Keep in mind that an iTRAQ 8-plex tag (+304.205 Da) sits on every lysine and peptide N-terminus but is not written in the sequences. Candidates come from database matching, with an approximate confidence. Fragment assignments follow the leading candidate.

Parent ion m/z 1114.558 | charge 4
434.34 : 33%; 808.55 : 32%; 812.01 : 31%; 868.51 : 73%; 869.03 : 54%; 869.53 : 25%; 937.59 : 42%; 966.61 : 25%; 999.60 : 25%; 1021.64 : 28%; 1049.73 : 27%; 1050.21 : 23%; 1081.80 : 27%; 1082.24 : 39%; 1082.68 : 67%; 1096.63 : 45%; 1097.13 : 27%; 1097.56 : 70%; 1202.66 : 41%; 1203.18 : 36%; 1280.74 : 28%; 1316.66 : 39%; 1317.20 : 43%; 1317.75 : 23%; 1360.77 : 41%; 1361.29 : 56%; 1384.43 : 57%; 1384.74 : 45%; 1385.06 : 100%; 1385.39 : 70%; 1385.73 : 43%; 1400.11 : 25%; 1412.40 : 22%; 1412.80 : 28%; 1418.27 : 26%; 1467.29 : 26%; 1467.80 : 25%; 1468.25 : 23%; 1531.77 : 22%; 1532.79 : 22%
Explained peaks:
808.55  y4
937.59  y5 +E
1280.74  y8 +DDL
434.34  b1 +E
868.51  b10²⁺
966.61  b12²⁺ +PV
1202.66  b16²⁺
1316.66  b18²⁺ +DL
1467.29  b21²⁺ +SDV
1531.77  b22²⁺ +E
Peptide call: EPWDGKDGELPVEDDIDLSDVELDDLEKDEL
Reliability: probable
Close rivals: none
Modifications: only the fixed ones
Molecular formula: C173[13C]21H304N43[15N]3O72
Monoisotopic mass: 4454.2156 Da
Bond coverage: 10 of 30
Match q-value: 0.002
Neutral mass: 4454.203 Da
Residues whose order the peaks leave open: P2-L10, P11-V12, E13-I16, D17-L18, S19-V21, D24-L26, K28-L31

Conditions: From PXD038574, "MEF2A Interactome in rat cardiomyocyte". The sample analysed here came from Rattus norvegicus. The sample: strain: Sprague Dawley; material: primary neonatal cardiomyocytes; treatment: anti-Flag immunoprecipitation; medium: DMEM/F12 with 10% fetal bovine serum; mixed conditions: 3 Flag-MEF2A transfected and 3 non-transfected control IPs. Proteins were proteolysed with trypsin. Instrument and fragmentation method: Orbitrap Fusion, CID. MS2 resolution: low (0.5 m/z tolerance).